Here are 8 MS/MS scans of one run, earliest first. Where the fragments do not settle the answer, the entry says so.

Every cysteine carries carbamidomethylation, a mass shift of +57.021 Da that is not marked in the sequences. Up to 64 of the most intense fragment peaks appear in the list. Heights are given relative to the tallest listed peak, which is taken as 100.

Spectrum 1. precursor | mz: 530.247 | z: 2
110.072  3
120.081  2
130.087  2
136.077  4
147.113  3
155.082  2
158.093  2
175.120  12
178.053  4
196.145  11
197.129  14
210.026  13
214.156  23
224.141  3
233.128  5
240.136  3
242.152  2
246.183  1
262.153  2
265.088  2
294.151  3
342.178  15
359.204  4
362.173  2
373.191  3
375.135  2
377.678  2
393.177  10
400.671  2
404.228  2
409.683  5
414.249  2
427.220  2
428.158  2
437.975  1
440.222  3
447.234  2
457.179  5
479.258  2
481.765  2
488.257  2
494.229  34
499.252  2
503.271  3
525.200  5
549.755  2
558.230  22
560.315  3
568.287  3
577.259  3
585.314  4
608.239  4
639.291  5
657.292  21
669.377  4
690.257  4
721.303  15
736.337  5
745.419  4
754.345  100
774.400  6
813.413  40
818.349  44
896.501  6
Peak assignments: 754.345 y(6)-CH4SO, 818.349 y(6), 494.229 y(4)-CH4SO, 214.156 a(2), 558.230 y(4), 657.292 y(5)-CH4SO, 721.303 y(5), 409.683 y(6)++, 457.179 y(3), 136.077 Imm-Y, 585.314 b(5)-H2O, 147.113 y(1), 294.151 y(2), 224.141 b(2)-H2O, 242.152 b(2), 377.678 y(6)-CH4SO++, 362.173 PYT internal, 130.087 y(1)-NH3, 400.671 y(6)-H2O++
Possible identities:
* QIPYTM[Dioxidation]M[Oxidation]K 90%

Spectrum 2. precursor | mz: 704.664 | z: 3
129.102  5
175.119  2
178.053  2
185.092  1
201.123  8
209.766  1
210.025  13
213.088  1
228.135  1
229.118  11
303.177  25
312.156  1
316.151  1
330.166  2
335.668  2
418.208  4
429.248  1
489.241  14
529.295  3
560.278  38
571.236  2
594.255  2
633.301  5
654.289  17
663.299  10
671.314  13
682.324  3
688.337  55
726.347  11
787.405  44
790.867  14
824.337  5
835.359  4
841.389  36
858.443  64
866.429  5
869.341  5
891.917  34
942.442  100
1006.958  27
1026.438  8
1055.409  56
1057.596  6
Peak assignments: 942.442 y(19)++, 858.443 y(9), 1055.409 b(10), 688.337 y(7), 787.405 y(8), 560.278 y(6), 841.389 y(17)++, 891.917 y(18)++, 1006.958 y(20)++, 303.177 y(3), 654.289 b(13)-H2O++, 790.867 y(16)++, 489.241 y(5), 671.314 y(7)-NH3, 229.118 b(2), 726.347 y(15)++, 663.299 b(13)++, 201.123 a(2), 869.341 b(8), 418.208 y(4), 529.295 y(11)++, 330.166 b(3), 175.119 y(1), 335.668 y(7)-H2O++, 312.156 b(3)-H2O, 228.135 VQ internal
Possible identities:
* VETTTEADADAKAVQAADAGR with a sodium ion in place of a proton (+21.982 Da); the site is not settled 90%

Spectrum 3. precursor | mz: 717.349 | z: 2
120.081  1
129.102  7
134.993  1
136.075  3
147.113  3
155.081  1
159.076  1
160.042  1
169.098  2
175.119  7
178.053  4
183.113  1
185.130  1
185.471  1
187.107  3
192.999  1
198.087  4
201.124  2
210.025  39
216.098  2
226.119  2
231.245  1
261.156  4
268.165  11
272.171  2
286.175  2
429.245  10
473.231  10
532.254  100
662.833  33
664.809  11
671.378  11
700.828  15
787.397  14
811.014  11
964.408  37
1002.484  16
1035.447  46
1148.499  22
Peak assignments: 532.254 y(4), 1035.447 y(9), 964.408 y(8), 268.165 b(3)-H2O, 175.119 y(1), 187.107 b(2), 286.175 b(3), 169.098 b(2)-H2O, 272.171 y(2), 159.076 AS internal, 185.130 LA internal
Possible identities:
* VSVLASETDPM[Dioxidation]PR 90%

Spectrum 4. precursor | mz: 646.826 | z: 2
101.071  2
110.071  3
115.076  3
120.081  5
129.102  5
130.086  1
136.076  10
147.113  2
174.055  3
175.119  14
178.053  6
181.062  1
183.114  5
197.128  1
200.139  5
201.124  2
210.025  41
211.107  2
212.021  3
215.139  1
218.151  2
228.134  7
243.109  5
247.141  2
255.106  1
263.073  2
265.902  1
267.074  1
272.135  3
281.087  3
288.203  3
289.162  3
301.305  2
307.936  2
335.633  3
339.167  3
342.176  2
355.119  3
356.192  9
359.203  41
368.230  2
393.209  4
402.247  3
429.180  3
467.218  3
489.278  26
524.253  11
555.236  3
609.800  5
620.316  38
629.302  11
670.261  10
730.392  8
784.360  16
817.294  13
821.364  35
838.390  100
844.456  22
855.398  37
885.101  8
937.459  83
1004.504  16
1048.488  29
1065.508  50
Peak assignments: 838.390 y(6), 937.459 y(7), 1065.508 y(8), 620.316 y(5), 821.364 y(6)-NH3, 1048.488 y(8)-NH3, 489.278 y(4), 175.119 y(1), 524.253 y(8)-H2O++, 356.192 b(3), 228.134 b(2), 183.114 SI-H2O internal, 200.139 a(2), 243.109 NQ internal, 289.162 y(2), 272.135 y(2)-NH3, 339.167 b(3)-NH3, 402.247 y(3), 342.176 NQV internal, 101.071 Imm-Q, 201.124 SI internal, 211.107 b(2)-NH3
Possible identities:
* LNQVW[Dioxidation]MSINR 90%

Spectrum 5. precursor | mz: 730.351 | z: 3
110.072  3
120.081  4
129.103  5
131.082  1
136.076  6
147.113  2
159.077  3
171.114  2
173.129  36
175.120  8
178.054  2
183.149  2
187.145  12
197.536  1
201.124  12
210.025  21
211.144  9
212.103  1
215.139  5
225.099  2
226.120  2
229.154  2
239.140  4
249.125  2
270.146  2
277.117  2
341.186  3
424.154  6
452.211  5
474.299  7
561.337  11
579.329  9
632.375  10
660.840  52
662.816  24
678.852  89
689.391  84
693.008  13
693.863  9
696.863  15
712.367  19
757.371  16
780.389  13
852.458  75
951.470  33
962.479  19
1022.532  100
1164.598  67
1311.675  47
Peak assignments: 689.391 y(7), 852.458 y(8), 1164.598 y(11)-CH4SO, 1311.675 y(12)-CH4SO, 173.129 a(2), 201.124 b(2), 561.337 y(5), 632.375 y(6), 175.120 y(1), 474.299 y(4), 136.076 Imm-Y, 120.081 Imm-F, 341.186 b(4)-H2O, 110.072 Imm-H, 270.146 b(3)-H2O
Possible identities:
* SLSAETSHFM[Oxidation]QTYGASSLVR selected as M+1 90%

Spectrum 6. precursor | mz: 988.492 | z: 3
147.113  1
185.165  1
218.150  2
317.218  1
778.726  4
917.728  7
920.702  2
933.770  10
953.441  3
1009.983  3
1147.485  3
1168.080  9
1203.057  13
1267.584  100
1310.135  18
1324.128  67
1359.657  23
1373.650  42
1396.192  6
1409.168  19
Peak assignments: 1267.584 b(22)++, 1324.128 b(23)++, 1373.650 b(24)++, 1409.168 b(25)++, 1203.057 b(21)++, 218.150 y(2), 317.218 y(3), 147.113 y(1), 185.165 a(2)
Possible identities:
* VLSSQN[Deamidated]GREYLLEEEQRGGEEEIVAK 35%
* VLSSQNGREYLLEEEQ[Deamidated]RGGEEEIVAK 15%
Same sequence; the site is what is uncertain.

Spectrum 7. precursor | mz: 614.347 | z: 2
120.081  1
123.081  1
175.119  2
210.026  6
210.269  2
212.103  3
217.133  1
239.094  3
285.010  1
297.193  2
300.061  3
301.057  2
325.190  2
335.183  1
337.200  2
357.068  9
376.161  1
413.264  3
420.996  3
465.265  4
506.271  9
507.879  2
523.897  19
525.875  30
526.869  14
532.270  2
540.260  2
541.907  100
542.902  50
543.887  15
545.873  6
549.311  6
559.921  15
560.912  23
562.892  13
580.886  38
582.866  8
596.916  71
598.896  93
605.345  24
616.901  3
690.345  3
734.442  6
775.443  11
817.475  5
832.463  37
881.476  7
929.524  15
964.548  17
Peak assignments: 832.463 y(7), 605.345 y(4), 929.524 y(8), 775.443 y(6), 506.271 y(3), 465.265 y(8)++, 175.119 y(1), 376.161 y(2)-NH3
Possible identities:
* QVAPGGIVIW[Dioxidation]R 40%

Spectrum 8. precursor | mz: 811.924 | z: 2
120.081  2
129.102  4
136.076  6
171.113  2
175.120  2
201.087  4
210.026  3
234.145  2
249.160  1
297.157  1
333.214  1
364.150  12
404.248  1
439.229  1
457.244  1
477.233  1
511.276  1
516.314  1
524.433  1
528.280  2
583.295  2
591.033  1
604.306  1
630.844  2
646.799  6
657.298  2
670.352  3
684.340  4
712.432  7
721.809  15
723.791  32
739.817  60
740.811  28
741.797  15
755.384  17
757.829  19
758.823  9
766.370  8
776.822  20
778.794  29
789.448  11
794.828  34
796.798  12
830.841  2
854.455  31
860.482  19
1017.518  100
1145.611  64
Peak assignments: 1017.518 y(8), 1145.611 y(9), 854.455 y(7), 755.384 y(6), 364.150 b(3), 136.076 Imm-Y, 201.087 b(2), 684.340 y(5), 583.295 y(4), 171.113 VA internal, 120.081 Imm-F, 175.120 y(1), 477.233 b(4), 511.276 b(9)-H2O++
Possible identities:
* AEYIKYVATFFNR selected as M+1 99%

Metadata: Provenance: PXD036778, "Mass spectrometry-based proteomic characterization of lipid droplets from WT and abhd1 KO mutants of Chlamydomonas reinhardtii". Origin (species): Chlamydomonas reinhardtii. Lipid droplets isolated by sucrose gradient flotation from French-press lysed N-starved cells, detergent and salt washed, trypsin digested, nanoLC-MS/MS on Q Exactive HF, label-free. Conditions of this sample: material: isolated lipid droplets; treatment: nitrogen starvation; genotype: wild type. Protease: trypsin. Instrument used: Q Exactive HF.